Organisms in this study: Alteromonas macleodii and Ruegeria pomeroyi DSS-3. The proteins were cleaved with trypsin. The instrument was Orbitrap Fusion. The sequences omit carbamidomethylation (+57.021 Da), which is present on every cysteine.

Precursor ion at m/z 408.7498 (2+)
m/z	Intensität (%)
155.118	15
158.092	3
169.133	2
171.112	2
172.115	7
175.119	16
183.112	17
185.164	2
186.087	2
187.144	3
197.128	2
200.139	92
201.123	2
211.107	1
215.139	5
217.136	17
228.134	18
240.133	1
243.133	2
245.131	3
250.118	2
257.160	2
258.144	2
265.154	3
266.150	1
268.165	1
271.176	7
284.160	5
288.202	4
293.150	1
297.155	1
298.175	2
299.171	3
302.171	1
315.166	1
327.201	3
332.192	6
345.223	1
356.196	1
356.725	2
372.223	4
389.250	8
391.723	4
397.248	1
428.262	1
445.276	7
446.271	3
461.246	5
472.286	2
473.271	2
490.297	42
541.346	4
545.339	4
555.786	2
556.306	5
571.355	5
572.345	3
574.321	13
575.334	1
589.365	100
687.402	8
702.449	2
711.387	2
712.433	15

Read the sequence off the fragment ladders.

The precursor at m/z 408.7498 with charge 2+ has a neutral mass of 815.485 Da.

With water plus a proton (19.018) as the starting point, the y ladder from the C-terminus reads:
y1 175.119: +156.101 = R
y2 288.202: +113.083 = L/I
y3 389.250: +101.048 = T
y4 490.297: +101.047 = T
y5 589.365: +99.068 = V
y6 702.449: +113.084 = L/I
Gap from the last y ion to MH+: 114.04 = N

b series, read from the N-terminus, beginning at a proton (1.007):
b2 228.134: +227.127 = a gap (could be A + R, or L/I + N, or Q + V, in either order)
b3 327.201: +99.067 = V

Answer: the peptide is NIVTTIR, with calculated mass 815.487 Da. The masses do not tell L from I, so that choice is not read from the ladders.

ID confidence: 99%
Peak assignments:
175.119 → y1
288.202 → y2
389.250 → y3
490.297 → y4
589.365 → y5
702.449 → y6
228.134 → b2
327.201 → b3
158.092 → y1-NH3
271.176 → y2-NH3
372.223 → y3-NH3
472.286 → y4-H2O
473.271 → y4-NH3
571.355 → y5-H2O
211.107 → b2-NH3
200.139 → a2
183.112 → int. VT-H2O
187.144 → int. TI-CO
197.128 → int. TI-H2O
201.123 → int. VT
215.139 → int. TI
284.160 → int. VTT-H2O
302.171 → int. VTT
Looks chimeric with: MLELGQK, 2+, precursor 409.73. Ions: b2 245.131, y3 332.192, y4 445.276, y5 574.321, y6 687.402